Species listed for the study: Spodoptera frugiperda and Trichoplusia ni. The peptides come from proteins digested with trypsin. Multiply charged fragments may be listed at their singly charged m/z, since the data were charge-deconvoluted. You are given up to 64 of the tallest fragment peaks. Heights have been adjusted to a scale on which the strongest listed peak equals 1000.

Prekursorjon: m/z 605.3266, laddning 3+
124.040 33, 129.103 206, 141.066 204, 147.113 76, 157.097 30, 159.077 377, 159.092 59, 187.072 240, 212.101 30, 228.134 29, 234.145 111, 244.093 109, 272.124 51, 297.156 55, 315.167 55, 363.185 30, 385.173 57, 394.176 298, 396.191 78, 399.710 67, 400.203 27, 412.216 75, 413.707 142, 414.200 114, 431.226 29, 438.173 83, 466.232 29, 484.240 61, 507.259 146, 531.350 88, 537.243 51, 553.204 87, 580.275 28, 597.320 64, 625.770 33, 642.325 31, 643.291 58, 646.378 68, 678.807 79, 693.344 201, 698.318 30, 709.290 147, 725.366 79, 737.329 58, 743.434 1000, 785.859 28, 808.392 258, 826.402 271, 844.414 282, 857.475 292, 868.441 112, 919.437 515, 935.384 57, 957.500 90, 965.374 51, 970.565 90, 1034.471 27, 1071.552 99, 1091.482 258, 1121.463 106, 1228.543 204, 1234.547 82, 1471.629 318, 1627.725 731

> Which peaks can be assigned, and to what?
y1-18 129.10, y1 147.11, b3^2 159.09, b7-18^2 363.19, internal PDAT 385.17, b8-18^2 413.71, b4-17 414.20, b4 431.23, internal PDATV 484.24, y5 531.35, b6 642.33, y6 646.38, b7-18 725.37, y7 743.43, b8-18 826.40, b8 844.41, y8 857.48, b9 957.50, y9 970.57, b10 1071.55

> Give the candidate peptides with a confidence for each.
KTSNPNTTLNPDATVLK
How sure: 0.99